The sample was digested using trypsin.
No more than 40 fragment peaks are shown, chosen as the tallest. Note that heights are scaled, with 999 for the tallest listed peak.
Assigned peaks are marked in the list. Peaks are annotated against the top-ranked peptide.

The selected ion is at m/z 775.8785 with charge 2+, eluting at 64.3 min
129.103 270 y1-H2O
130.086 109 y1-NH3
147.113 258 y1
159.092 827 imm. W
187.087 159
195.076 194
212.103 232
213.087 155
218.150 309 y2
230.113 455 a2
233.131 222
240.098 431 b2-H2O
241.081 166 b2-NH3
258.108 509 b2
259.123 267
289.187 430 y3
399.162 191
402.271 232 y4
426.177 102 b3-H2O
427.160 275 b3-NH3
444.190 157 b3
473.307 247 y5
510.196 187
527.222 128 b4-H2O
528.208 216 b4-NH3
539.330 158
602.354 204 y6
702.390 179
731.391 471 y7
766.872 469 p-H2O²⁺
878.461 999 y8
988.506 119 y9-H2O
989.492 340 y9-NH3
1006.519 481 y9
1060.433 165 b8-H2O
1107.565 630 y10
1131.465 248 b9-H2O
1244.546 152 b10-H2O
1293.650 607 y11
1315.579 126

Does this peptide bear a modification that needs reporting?
The answer is no.

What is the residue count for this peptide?
Number of residues: 13.

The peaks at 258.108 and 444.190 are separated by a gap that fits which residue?
Gap: 186.082 | Match: tryptophan (W) | Residue mass: 186.079

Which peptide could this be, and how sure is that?
QEWTQFEEALAAK
Probability correct: 99%

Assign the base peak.
m/z 878.461 is y8: the last 8 residues (FEEALAAK), charge 1+.